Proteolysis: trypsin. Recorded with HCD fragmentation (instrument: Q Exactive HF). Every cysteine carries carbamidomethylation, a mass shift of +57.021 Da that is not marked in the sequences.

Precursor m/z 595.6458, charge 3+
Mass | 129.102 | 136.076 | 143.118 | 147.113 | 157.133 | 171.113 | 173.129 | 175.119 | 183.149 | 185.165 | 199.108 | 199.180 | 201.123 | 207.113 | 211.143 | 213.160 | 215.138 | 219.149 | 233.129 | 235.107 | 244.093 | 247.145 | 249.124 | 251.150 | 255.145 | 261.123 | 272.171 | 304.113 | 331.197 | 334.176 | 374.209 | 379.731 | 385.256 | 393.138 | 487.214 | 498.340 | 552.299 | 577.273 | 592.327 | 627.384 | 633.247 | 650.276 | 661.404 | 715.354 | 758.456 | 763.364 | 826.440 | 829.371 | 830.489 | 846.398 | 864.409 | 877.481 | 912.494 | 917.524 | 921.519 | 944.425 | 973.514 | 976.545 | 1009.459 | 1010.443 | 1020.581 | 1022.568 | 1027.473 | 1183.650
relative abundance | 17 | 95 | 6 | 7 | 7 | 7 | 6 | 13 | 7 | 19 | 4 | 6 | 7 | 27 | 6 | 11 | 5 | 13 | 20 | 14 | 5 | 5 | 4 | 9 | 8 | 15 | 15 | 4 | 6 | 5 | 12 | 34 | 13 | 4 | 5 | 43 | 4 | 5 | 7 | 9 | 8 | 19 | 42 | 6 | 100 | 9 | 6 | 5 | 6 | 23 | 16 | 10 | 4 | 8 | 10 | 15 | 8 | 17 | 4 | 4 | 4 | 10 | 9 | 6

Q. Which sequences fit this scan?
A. KEDNYLTYPYLIPR
Probability correct: 99%

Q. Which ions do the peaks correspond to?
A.
y6	758.456
imm. Y	136.076
y4	498.340
y5	661.404
y6(2+)	379.731
b7-H2O	846.398
int YP-CO	233.129
b5	650.276
b7	864.409
int YP	261.123
y2	272.171
b4-H2O(2+)	235.107
y3	385.256
y1	175.119
int PYL	374.209
y8	1022.568
y7	921.519
b6	763.364
b8	1027.473
y2-NH3	255.145
b5-NH3	633.247
int IP-CO	183.149
int IP	211.143
b4	487.214
int LT	215.138
b8-H2O	1009.459
int DNY	393.138
b8-NH3	1010.443

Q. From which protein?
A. Uncharacterized protein (pdam_00009261, A0A3M6UAD1, Pocillopora damicornis), residues 74 to 87 (not unique: other genes encoding it, 3).